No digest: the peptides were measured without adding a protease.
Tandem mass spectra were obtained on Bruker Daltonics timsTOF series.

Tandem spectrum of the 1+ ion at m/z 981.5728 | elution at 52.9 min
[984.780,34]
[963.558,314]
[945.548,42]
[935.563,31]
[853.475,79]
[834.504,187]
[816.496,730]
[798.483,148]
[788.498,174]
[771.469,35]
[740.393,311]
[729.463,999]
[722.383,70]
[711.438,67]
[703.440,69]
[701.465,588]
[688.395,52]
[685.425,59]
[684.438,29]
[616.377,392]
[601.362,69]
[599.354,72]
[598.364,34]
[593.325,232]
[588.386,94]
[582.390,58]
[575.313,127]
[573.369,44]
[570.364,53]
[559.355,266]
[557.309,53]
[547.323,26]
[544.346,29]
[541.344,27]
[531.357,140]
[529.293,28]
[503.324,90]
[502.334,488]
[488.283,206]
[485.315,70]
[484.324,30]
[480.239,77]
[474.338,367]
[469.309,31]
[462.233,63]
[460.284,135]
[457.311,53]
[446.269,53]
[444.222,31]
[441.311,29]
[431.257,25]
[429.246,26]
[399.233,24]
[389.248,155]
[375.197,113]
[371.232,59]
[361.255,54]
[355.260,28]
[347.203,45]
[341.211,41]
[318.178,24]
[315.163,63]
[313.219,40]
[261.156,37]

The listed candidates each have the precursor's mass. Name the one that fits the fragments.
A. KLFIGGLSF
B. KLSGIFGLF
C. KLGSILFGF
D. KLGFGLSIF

A, that is, KLFIGGLSF. Count of matched b and y ions: 10 for A, 4 for B, 3 for C and 6 for D.

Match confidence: 0.99
Ion assignments: 480.239 = y_5, 593.325 = y_6, 740.393 = y_7, 853.475 = y_8, 389.248 = b_3, 502.334 = b_4, 559.355 = b_5, 616.377 = b_6, 729.463 = b_7, 816.496 = b_8, 462.233 = y_5-H2O, 575.313 = y_6-H2O, 722.383 = y_7-H2O, 484.324 = b_4-H2O, 541.344 = b_5-H2O, 598.364 = b_6-H2O, 599.354 = b_6-NH3, 798.483 = b_8-H2O, 361.255 = a_3, 474.338 = a_4, 531.357 = a_5, 588.386 = a_6, 701.465 = a_7, 788.498 = a_8, 963.558 = prec-H2O, 261.156 = int LF, 315.163 = int GGLS, 318.178 = int FIG, 341.211 = int IGGL, 375.197 = int FIGG, 431.257 = int LFIG